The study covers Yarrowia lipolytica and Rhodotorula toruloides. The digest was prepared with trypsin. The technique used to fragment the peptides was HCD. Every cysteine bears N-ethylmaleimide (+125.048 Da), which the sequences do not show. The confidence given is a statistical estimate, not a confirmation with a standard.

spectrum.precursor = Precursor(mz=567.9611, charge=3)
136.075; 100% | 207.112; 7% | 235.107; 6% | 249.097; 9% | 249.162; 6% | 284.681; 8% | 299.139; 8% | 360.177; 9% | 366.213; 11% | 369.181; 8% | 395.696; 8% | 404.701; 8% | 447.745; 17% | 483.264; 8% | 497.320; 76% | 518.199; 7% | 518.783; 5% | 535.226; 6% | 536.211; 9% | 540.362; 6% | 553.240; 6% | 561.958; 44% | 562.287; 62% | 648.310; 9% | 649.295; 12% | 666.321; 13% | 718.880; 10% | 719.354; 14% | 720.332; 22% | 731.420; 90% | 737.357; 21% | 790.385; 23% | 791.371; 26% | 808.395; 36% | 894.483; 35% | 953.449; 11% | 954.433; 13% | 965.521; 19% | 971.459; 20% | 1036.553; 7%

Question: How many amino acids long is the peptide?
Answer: 15 residues long.

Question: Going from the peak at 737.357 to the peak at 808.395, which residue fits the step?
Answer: The gap comes to 71.038. The residue that fits is alanine (A), residue mass 71.037.

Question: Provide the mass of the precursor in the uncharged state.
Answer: It comes to 1700.861 Da, via (m/z − 1.00728) × 3.

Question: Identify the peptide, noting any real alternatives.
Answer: QHESALAAYYAPRPK - 99%

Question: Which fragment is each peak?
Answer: 497.320 -> y4, 249.162 -> y4^2, 284.681 -> y5^2, 731.420 -> y6, 366.213 -> y6^2, 894.483 -> y7, 447.745 -> y7^2, 965.521 -> y8, 483.264 -> y8^2, 1036.553 -> y9, 518.783 -> y9^2, 718.880 -> y13^2, 553.240 -> b5, 666.321 -> b6, 737.357 -> b7, 369.181 -> b7^2, 808.395 -> b8, 404.701 -> b8^2, 971.459 -> b9, 249.097 -> b2-17, 535.226 -> b5-18, 536.211 -> b5-17, 648.310 -> b6-18, 649.295 -> b6-17, 719.354 -> b7-18, 720.332 -> b7-17, 360.177 -> b7-18^2, 790.385 -> b8-18, 791.371 -> b8-17, 395.696 -> b8-18^2, 953.449 -> b9-18, 954.433 -> b9-17, 561.958 -> prec-18^3, 562.287 -> prec-17^3, 207.112 -> internal AY-28, 235.107 -> internal AY, 136.075 -> imm. Y

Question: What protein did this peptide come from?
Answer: FGENESH: predicted gene_3.436 protein (FGENESH: predicted gene_3.436, A0A0K3C8Q9, Rhodotorula toruloides), residues 30 to 44; the same sequence is also encoded elsewhere (other genes: 1).

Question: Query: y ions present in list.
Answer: y4, y5, y6, y7, y8, y9 and y13.

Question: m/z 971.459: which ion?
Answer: The peak at m/z 971.459 is the ion b9, which here means the first 9 residues (QHESALAAY), charge 1+.

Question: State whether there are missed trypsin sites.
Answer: Zero.